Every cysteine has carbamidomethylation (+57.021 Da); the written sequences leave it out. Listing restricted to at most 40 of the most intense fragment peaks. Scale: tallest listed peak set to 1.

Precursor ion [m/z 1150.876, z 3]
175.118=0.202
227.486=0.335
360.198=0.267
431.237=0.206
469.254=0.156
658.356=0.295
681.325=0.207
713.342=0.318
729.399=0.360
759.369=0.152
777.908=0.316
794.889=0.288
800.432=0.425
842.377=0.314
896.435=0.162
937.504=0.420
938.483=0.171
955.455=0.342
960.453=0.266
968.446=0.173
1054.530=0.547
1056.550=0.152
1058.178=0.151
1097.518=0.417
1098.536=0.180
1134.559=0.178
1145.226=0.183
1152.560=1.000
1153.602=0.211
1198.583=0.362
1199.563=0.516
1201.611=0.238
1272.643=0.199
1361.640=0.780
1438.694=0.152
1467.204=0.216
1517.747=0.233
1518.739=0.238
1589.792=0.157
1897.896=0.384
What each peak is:
175.118,y1
360.198,y3
431.237,y4
658.356,y6
729.399,y7
800.432,y8
937.504,y9
469.254,y9++
1097.518,y10
1198.583,y11
1361.640,y12
681.325,y12++
1517.747,y14
759.369,y14++
794.889,y15++
960.453,y18++
713.342,b6
842.377,b7
955.455,b8
1054.530,b9
1201.611,b10
1272.643,b11
1518.739,y14 M+1
Peptide: VYQQGHELVFASTAESDAGVYTCHAANLAGQR, probability 0.99
PTMs: only the fixed ones
Theoretical neutral mass: 3449.6059 Da
Intensity explained: 61%
Bond coverage: 19 of 31
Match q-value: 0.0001
Source protein: Inactive tyrosine-protein kinase 7 (PTK7, A0AAA9SE56)
Taxon: Bos taurus
Order not shown by the fragments: V1-H6, S12-A14, E15-D17, G19-V20, N27-L28, G30-Q31

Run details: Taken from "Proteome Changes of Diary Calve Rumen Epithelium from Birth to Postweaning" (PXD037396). The sample material stems from Bos taurus. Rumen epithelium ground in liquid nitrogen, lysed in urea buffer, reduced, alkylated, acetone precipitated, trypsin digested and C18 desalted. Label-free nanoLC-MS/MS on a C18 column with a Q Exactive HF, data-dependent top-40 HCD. Protease used: trypsin. Acquisition details: instrument Q Exactive HF, fragmentation HCD.